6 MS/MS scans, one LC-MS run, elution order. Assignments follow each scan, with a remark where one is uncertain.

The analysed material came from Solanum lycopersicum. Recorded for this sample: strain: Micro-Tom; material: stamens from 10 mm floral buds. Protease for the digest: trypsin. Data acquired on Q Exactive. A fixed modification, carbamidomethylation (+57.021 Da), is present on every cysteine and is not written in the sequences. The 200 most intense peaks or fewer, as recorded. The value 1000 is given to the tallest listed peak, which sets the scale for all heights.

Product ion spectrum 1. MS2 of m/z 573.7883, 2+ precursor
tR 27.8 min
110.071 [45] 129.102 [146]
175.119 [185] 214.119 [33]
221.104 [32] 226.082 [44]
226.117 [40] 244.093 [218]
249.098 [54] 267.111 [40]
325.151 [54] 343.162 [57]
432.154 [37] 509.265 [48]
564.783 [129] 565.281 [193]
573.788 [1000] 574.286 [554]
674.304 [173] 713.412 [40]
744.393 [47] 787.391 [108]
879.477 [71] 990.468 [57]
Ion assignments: none made
Hits: no reliable match

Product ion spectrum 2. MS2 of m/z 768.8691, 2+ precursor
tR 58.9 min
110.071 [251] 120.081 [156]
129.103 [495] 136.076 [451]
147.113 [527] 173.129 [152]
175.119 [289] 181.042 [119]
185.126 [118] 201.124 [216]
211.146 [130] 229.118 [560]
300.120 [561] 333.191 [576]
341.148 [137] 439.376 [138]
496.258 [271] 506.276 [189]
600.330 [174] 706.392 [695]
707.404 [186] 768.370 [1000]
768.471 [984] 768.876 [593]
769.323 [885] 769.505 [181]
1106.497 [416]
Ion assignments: y5 (706.392) | y2 (333.191) | b2 (229.118) | y1 (147.113) | y1-H2O (129.103) | Imm-Y (136.076) | y3 (496.258) | a2 (201.124)
Hits:
* IDADSNSQPLYWK (prob. 0.90)
Calculated mass: 1535.7256 Da
Explained intensity: 36%
Order taken from the database: I1-D2, A3-Q8, P9-L10

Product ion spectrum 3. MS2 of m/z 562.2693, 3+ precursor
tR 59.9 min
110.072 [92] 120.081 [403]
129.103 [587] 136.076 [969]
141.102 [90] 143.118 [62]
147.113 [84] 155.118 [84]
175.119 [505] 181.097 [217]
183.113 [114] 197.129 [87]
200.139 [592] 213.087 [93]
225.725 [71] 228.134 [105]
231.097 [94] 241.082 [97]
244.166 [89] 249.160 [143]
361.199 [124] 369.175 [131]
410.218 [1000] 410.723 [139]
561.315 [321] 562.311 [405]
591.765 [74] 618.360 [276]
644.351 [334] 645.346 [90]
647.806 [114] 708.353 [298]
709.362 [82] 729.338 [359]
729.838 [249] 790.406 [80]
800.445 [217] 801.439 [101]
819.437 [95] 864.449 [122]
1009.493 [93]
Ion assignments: y6^2 (410.218) | Imm-Y (136.076) | a2 (200.139) | y1 (175.119) | y11^2 (729.338) | y11^2+i (729.838) | y6^2+i (410.723) | y10^2 (647.806) | b2 (228.134) | y6 (819.437) | internal-DP (213.087)
Hits:
* NLYLSCDPYMRPR (prob. 0.60)
* anything else (prob. 0.40)

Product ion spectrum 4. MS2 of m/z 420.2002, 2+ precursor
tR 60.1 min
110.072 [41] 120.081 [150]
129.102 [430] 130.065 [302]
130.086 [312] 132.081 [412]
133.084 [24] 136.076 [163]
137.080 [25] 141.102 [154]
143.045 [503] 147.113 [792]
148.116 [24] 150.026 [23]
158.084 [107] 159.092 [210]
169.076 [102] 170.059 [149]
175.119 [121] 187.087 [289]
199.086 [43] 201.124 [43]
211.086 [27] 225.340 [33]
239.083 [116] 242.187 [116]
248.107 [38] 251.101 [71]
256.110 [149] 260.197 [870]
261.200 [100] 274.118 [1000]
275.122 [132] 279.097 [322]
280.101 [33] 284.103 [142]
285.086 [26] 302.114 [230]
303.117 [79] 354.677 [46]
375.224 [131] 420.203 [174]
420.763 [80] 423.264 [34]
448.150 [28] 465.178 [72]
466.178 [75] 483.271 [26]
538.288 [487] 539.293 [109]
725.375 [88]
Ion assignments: none made
Hits: no confident match

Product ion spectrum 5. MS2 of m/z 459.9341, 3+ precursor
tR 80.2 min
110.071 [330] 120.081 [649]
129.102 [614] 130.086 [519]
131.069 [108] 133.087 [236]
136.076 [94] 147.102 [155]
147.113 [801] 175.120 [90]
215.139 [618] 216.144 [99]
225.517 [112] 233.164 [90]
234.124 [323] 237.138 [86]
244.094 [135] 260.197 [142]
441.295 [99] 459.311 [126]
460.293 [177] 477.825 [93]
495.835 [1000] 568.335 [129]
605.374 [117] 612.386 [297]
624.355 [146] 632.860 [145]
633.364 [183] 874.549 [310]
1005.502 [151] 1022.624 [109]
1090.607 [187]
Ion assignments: y1 (147.113) | Imm-F (120.081) | a2 (215.139) | y1-H2O (129.102) | y1-NH3 (130.086) | y7 (874.549) | y10^2+i (633.364) | y10^2 (632.860) | y2 (260.197) | internal-EN (244.094) | y9^2 (568.335) | y5 (605.374) | a2+i (216.144)
Hits:
* IENFLRPFTLK (prob. 0.95)
Calculated mass: 1376.7816 Da
Explained intensity: 53%
Order taken from the database: N3-F4, L5-R6, P7-T9

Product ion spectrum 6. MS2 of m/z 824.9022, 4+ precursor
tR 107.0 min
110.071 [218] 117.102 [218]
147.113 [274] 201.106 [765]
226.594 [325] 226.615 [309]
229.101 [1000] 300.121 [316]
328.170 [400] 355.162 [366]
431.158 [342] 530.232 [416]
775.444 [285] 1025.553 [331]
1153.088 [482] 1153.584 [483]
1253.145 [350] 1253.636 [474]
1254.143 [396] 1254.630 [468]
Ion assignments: none made
Hits: no confident match